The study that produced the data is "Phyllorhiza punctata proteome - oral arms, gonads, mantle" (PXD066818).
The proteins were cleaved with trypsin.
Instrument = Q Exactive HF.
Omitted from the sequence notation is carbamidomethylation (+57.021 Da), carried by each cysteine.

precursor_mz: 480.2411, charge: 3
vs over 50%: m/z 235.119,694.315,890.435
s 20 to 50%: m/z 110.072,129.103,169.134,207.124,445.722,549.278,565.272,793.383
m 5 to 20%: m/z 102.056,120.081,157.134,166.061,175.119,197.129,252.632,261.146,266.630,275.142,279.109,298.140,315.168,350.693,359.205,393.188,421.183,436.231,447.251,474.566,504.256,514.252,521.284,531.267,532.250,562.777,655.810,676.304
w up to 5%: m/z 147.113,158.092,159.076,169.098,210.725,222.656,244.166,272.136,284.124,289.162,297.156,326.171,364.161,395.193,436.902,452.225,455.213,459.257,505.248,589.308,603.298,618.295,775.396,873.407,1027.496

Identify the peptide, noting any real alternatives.
KN[Deamidated]APHPLDDFQR
Probability correct: 98%
Alternative assignments: -

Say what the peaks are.
110.072 H immonium, 120.081 F immonium, 158.092 y1-NH3, 169.098 int. AP, 175.119 y1, 207.124 int. PH-CO, 235.119 int. PH, 266.630 b5-NH3 2+, 275.142 b5 2+, 284.124 int. N[Deamidated]AP, 297.156 b3-H2O, 298.140 b3-NH3, 315.168 b3, 326.171 int. PLD, 395.193 b4-NH3, 421.183 int. N[Deamidated]APH, 445.722 y7 2+, 474.566 p-NH3 3+, 505.248 y8-H2O 2+, 514.252 y8 2+, 521.284 a5, 531.267 b5-H2O, 532.250 b5-NH3, 549.278 b5, 562.777 y9 2+, 565.272 y4, 655.810 y11 2+, 793.383 y6, 873.407 y7-NH3, 890.435 y7, 1027.496 y8